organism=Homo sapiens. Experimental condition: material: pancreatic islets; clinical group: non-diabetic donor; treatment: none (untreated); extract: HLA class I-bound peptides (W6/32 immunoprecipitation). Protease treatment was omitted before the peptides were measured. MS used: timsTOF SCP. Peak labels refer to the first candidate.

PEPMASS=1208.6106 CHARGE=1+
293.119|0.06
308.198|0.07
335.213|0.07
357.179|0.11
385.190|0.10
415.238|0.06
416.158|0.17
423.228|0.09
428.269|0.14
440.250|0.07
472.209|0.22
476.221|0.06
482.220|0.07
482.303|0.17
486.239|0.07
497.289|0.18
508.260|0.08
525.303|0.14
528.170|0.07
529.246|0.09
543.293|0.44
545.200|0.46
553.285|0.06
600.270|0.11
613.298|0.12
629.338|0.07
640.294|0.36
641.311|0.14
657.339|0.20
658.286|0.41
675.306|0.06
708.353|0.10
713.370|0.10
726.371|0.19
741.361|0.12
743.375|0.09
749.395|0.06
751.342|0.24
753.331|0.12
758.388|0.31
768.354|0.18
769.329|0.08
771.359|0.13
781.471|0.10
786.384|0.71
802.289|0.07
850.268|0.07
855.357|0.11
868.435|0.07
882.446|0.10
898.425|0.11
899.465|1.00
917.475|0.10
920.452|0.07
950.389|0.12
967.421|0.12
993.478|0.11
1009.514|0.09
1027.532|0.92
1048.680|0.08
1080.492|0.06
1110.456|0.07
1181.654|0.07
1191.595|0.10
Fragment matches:
b_7 899.465
b_8 1027.532
b_6 786.384
WDNE internal 545.200
b_4 543.293
a_6 758.388
DNEL internal 472.209
b_5 657.339
WDN internal 416.158
b_3 428.269
y_7-NH3 950.389
y_7 967.421
NEL internal 357.179
b_7-NH3 882.446
LWDN internal 529.246
b_8-H2O 1009.514
y_3 423.228
a_5 629.338
y_8 1080.492
Candidates, best first: {"KLWDNELQY": "confident"}
Modified residues: none; Theoretical neutral mass: 1207.5873 Da; Precursor error: +13.2 ppm; Explained intensity: 52%; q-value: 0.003; Protein: Protein farnesyltransferase/geranylgeranyltransferase type-1 subunit alpha (FNTA, P49354); Organism: Homo sapiens; Neutral mass: 1207.603 Da; Residues whose order the peaks leave open: none